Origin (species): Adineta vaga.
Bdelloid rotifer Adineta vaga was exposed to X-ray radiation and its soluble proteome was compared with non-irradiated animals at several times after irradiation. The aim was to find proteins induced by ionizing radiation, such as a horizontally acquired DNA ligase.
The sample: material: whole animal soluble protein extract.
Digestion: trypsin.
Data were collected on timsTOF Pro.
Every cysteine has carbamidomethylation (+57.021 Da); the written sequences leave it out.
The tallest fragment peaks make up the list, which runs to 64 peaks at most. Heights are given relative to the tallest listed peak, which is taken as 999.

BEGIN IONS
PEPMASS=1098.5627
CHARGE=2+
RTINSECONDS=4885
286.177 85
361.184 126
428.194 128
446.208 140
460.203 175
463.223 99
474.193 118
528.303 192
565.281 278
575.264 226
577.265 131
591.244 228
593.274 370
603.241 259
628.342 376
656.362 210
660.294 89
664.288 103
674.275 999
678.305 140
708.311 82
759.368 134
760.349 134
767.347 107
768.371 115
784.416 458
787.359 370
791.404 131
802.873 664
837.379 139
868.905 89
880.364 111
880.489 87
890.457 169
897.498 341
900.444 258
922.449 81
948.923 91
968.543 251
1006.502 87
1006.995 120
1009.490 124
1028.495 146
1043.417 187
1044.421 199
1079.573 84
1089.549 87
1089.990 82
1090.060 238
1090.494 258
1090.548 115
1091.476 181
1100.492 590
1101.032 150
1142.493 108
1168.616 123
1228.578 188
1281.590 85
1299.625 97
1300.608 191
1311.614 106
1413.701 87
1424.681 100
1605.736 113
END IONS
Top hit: IATLEQQLAEAQLIAEDS(-h2o)DR, probability 0.35; or IATLEQQLAEAQLIAED(-h2o)SDR, probability 0.25; or IATLEQQLAEAQLIAEDSD(-h2o)R, probability 0.25
These differ only in where the modification sits.
What each peak is, assuming the first: 286.177 -> b(3) | 474.193 -> y(4) | 528.303 -> b(5) | 603.241 -> y(5) | 656.362 -> b(6) | 674.275 -> y(6) | 784.416 -> b(7) | 787.359 -> y(7) | 880.489 -> b(8)-NH3 | 897.498 -> b(8) | 900.444 -> y(8) | 968.543 -> b(9) | 1006.502 -> y(18) 2+ | 1006.995 -> y(18) 2+ 13C | 1028.495 -> y(9) | 1079.573 -> b(10)-H2O | 1089.549 -> precursor-H2O 2+ | 1090.060 -> precursor-NH3 2+ | 1168.616 -> b(11) | 1228.578 -> y(11) | 1281.590 -> y(12)-H2O | 1299.625 -> y(12)